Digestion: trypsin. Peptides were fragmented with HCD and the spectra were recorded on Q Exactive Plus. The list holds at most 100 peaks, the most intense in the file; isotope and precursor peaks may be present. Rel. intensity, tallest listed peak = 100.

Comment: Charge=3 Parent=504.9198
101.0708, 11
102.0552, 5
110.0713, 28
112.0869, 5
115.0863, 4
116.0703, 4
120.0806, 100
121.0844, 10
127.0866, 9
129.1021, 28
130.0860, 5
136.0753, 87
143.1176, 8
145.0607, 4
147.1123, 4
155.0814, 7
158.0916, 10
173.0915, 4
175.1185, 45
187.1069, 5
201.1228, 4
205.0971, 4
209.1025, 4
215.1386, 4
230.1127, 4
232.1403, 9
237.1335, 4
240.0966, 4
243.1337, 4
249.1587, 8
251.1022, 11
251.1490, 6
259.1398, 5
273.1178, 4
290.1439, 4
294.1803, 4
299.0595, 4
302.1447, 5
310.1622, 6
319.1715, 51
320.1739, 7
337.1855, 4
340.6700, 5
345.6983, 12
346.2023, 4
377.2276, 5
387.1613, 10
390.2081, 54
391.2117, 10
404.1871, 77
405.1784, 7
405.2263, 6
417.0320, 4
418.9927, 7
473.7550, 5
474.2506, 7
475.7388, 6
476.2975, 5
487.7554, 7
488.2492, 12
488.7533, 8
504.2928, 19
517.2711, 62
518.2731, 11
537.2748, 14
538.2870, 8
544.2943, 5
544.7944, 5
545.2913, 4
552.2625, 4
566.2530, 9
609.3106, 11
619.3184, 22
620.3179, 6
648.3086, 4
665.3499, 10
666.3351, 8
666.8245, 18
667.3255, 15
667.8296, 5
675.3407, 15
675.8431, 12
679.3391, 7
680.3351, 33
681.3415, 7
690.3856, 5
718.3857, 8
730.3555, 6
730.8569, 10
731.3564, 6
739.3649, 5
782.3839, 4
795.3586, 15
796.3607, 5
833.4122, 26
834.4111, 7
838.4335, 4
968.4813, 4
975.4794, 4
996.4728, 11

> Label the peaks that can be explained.
175.1185: y1 +R; 290.1439: y2 +D; 404.1871: y3 +N; 517.2711: y4 +L; 259.1398: y4++; 680.3351: y5 +Y; 340.6700: y5++; 795.3586: y6 +D; 155.0814: b2 +GP; 405.2263: b4 +LH; 619.3184: b6 +VD; 310.1622: b6++; 718.3857: b7 +V; 833.4122: b8 +D; 996.4728: b9 +Y; 158.0916: y1-NH3; 273.1178: y2-NH3; 387.1613: y3-NH3; 127.0866: a2; 377.2276: a4; 968.4813: a9; 237.1335: internal-HV; 251.1490: internal-LH; 110.0713: imm(H); 112.0869: imm(R-NH3); 136.0753: imm(Y); 518.2731: y4 iso1; 620.3179: b6 iso1; 681.3415: y5 iso1; 796.3607: y6 iso1; 834.4111: b8 iso1

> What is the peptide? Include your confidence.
{"GPLHVDVDYLNDR": "99%"}

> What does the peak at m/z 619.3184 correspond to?
The peak at m/z 619.3184 belongs to b6, i.e. the first 6 residues (GPLHVD), charge 1+.

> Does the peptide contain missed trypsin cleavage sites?
The peptide contains none.